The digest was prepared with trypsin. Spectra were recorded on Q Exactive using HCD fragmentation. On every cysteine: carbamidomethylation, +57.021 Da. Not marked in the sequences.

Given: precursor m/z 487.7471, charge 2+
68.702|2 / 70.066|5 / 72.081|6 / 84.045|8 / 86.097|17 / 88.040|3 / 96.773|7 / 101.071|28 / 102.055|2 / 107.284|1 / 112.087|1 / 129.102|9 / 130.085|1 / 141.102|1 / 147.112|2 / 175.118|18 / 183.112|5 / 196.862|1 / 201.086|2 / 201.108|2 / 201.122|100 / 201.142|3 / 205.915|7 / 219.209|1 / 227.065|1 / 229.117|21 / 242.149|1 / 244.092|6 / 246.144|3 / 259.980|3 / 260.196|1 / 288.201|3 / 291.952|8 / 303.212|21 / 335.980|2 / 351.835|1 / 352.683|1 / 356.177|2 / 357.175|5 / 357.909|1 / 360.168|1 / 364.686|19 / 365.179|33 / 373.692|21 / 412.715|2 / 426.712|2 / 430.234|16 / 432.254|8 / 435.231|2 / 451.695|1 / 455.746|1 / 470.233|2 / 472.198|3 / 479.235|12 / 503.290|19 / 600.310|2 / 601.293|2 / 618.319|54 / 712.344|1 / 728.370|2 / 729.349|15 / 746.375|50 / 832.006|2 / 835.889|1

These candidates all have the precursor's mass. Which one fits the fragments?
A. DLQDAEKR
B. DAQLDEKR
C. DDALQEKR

Answer: A (DLQDAEKR).

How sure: 99%
Labelled peaks: 175.118 (y1), 303.212 (y2), 432.254 (y3), 503.290 (y4), 618.319 (y5), 746.375 (y6), 373.692 (y6 2+), 430.234 (y7 2+), 229.117 (b2), 357.175 (b3), 472.198 (b4), 600.310 (y5-H2O), 601.293 (y5-NH3), 728.370 (y6-H2O), 729.349 (y6-NH3), 364.686 (y6-H2O 2+), 365.179 (y6-NH3 2+), 88.040 (a1), 201.122 (a2), 479.235 (precursor-NH3 2+), 201.086 (int. AE), 242.149 (int. LQ), 244.092 (int. QD), 84.045 (imm E-H2O), 86.097 (imm L/I), 101.071 (imm Q), 102.055 (imm E), 112.087 (imm R-NH3)